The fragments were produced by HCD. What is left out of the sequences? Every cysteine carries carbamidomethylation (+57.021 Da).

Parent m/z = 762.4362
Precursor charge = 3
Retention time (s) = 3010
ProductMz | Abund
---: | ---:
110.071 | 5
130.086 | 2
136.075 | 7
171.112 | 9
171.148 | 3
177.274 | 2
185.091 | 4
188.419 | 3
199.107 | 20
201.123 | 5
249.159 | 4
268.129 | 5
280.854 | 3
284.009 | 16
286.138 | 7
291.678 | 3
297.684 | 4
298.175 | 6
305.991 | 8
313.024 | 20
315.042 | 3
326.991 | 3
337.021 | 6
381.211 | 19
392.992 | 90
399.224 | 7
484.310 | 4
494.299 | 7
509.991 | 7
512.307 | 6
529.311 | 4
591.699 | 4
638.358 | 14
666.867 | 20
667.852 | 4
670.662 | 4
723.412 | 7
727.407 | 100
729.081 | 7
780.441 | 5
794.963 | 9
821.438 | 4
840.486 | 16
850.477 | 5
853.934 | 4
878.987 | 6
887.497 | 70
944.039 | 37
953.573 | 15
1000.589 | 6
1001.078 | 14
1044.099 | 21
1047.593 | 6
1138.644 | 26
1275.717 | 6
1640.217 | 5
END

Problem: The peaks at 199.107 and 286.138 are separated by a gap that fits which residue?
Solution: Difference 87.031, in line with serine (S) (residue mass 87.032).

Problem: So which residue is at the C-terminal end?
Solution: R (arginine).

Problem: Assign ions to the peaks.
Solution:
| m/z | ion |
|---|---|
| 529.311 | y5 |
| 727.407 | y7 +PT |
| 840.486 | y8 +I |
| 953.573 | y9 +L |
| 1138.644 | y11 +GQ |
| 1275.717 | y12 +H |
| 638.358 | y12²⁺ |
| 794.963 | y15²⁺ +SLL |
| 887.497 | y17²⁺ +GQ |
| 944.039 | y18²⁺ +L |
| 1000.589 | y19²⁺ +L |
| 1044.099 | y20²⁺ +S |
| 199.107 | b2 +TP |
| 286.138 | b3 +S |
| 399.224 | b4 +L |
| 512.307 | b5 +L |
| 666.867 | b13²⁺ |
| 723.412 | b14²⁺ +L |
| 878.987 | b17²⁺ +IPT |
| 850.477 | y16-NH3²⁺ |
| 268.129 | b3-H2O |
| 381.211 | b4-H2O |
| 494.299 | b5-H2O |
| 1047.593 | b21-NH3²⁺ |
| 171.112 | a2 |
| 484.310 | a5 |
| 185.091 | internal PS |
| 201.123 | internal SL |
| 298.175 | internal PSL |
| 110.071 | imm(H) |

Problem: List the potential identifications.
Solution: TPSLLGQSLLHGQLIPTTGPVR (99%)

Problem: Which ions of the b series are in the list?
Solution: b2, b3, b4, b5, b13, b14 and b17.

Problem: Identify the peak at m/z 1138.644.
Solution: m/z 1138.644, ion y11, the last 11 residues (GQLIPTTGPVR), charge 1+.

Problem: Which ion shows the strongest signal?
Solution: The peak at m/z 727.407 belongs to y7, i.e. the last 7 residues (PTTGPVR), charge 1+.

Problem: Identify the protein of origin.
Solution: E3 ubiquitin-protein ligase RBBP6 (RBBP6, Q7Z6E9), residues 471 to 492.